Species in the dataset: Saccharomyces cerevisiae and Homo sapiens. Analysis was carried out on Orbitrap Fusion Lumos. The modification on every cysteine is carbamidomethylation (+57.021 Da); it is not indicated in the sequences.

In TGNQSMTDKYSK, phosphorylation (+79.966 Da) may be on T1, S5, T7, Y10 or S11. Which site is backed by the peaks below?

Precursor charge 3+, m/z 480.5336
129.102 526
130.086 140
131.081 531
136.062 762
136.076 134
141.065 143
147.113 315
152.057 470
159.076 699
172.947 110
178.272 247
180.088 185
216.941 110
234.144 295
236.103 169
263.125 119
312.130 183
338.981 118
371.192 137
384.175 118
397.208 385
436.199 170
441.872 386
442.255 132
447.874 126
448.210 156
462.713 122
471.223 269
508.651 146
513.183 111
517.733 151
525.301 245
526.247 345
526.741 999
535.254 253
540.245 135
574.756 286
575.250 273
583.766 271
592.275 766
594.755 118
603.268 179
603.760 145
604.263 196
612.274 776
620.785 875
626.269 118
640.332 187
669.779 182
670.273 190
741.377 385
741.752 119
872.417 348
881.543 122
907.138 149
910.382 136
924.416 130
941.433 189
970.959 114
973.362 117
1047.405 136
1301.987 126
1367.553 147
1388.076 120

Looking at y6++ at 371.192, y6+ at 741.377 and y7+ at 872.417, the match is with S5, not with T7. b2+ at 159.076 and y11++ at 669.779 can be matched with the modification on S5, but not with it on T1. Take y3+ at 397.208, y6+ at 741.377 and y7+ at 872.417: this evidence fits S5 and not Y10. The modified residue is S5: TGNQS(ph)MTDKYSK.

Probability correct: 99%
Ion assignments: y1-H2O+ (129.10), y1-NH3+ (130.09), a2+ (131.08), imm(Y) (136.08), b2-H2O+ (141.07), y1+ (147.11), b2+ (159.08), y2+ (234.14), y6++ (371.19), y3+ (397.21), precursor-H3PO4+++ (447.87), precursor-H3PO4+++ M+1 (448.21), y8-H3PO4++ (471.22), y4+ (525.30), y9-H3PO4++ (535.25), y10-H3PO4++ (592.28), y11-H3PO4++ (620.79), y5+ (640.33), y11++ (669.78), y11++ M+1 (670.27), y6+ (741.38), y7+ (872.42), y8-H3PO4+ (941.43)